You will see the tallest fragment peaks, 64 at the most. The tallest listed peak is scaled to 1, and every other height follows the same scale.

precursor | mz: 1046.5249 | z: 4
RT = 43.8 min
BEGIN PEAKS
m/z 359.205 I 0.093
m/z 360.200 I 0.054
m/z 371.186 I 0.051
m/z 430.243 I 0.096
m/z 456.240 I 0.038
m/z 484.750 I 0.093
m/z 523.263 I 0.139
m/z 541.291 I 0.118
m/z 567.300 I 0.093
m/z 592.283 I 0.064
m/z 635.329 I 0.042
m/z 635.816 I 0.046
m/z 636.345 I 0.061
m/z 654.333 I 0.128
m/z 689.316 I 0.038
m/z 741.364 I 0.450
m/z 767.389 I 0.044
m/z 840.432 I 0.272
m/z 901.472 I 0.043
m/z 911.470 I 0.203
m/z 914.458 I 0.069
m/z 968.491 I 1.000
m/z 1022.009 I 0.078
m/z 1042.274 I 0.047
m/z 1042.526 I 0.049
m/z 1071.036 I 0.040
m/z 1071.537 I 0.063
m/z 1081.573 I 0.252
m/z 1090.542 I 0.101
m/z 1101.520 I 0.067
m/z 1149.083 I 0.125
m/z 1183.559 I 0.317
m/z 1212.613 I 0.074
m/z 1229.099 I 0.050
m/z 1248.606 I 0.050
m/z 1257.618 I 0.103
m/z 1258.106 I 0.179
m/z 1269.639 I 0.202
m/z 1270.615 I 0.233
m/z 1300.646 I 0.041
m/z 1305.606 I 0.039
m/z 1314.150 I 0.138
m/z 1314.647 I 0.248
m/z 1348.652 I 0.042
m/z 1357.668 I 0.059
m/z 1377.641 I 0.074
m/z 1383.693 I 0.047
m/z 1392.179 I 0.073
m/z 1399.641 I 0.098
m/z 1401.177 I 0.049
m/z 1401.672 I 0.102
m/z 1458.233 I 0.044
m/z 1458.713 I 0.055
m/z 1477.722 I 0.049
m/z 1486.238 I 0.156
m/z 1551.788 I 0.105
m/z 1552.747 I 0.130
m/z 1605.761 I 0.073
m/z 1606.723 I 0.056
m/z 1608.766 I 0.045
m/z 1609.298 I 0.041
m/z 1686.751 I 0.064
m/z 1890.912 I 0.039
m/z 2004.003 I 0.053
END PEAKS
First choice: EIEAMREELFEIDTALLHGVC(cam)GISSLGMIGAVSSHASPR
Est. probability: 99%
Mods: carbamidomethylation on C21
Chemical formula: C179H292N50O59S3
Calculated mass: 4182.0548 Da
Precursor error: +3.8 ppm
Intensity explained: 72%
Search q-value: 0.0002
Precursor neutral mass: 4182.070 Da
Labelled peaks:
359.205	y3
371.186	y7^2
430.243	y4
456.240	y9^2
484.750	y10^2
541.291	y11^2
567.300	y5
635.329	y13^2
654.333	y6
689.316	b11^2
741.364	y7
840.432	y8
911.470	y9
968.491	y10
1022.009	y21^2
1042.274	parent-17^4
1042.526	parent-17^4 13C
1071.036	b18^2
1071.537	b18^2 13C
1081.573	y11
1090.542	y22^2
1101.520	b9
1149.083	b20^2
1212.613	y12
1229.099	b21^2
1248.606	b10
1257.618	b22^2
1269.639	y13
1314.150	b23^2
1314.647	b23^2 13C
1348.652	b24-18^2
1357.668	b24^2
1377.641	b11
1392.179	b25-18^2
1401.177	b25^2
1401.672	b25^2 13C
1477.722	b27-17^2
1486.238	b27^2
1605.761	b13
1890.912	b16
2004.003	b17

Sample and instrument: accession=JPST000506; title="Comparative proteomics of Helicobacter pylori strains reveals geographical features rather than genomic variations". Sample details: organism: Helicobacter pylori. Digestion protease: trypsin.